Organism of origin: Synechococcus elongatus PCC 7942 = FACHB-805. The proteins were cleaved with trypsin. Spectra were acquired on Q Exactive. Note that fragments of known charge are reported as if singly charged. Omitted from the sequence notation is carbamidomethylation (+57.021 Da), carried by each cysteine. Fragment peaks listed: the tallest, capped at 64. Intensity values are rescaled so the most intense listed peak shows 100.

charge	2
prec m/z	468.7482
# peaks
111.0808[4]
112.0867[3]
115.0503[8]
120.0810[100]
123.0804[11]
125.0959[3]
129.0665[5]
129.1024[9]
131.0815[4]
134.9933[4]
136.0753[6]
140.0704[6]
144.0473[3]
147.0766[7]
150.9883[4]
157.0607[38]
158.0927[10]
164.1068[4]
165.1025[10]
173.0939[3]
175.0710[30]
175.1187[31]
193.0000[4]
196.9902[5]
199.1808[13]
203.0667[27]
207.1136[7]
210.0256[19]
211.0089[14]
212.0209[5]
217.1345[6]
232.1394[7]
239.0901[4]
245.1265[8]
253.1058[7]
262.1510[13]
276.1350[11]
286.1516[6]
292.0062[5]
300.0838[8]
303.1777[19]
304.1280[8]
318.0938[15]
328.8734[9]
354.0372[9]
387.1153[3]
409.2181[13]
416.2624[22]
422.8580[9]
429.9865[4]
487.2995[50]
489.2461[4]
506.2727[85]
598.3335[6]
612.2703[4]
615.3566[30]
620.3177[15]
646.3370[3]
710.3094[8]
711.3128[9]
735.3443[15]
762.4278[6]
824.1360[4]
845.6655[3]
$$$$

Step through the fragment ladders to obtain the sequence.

Precursor record: m/z 468.7482 | charge 2+ | neutral mass 935.482 Da.

y-ion series, C-terminus onward, starting at 19.018 (water plus a proton):
y1 175.1187: +156.1009 = R
y2 232.1394: +57.0207 = G
y3 303.1777: +71.0383 = A
y4 416.2624: +113.0847 = L/I
y5 487.2995: +71.0371 = A
y6 615.3566: +128.0571 = Q
y7 762.4278: +147.0712 = F
Last y -> MH+ (whole peptide): 174.06 = a gap consistent with S + S

These steps get as far as [174.06]FQALAGR, leaving the gaps open. L is written for L/I.

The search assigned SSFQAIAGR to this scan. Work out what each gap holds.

- SS: calculated 174.064, observed 174.06
Its calculated mass is 935.482 Da, and the precursor gives 935.482.

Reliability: 0.99
Annotation: 112.0867 = Imm-R-17, 120.0810 = Imm-F, 129.0665 = int AG, 147.0766 = a2, 157.0607 = b2-18, 158.0927 = y1-17, 175.0710 = b2, 175.1187 = y1, 232.1394 = y2, 276.1350 = int FQ, 286.1516 = y3-17, 303.1777 = y3, 304.1280 = b3-18, 416.2624 = y4, 487.2995 = y5, 598.3335 = y6-17, 615.3566 = y6, 762.4278 = y7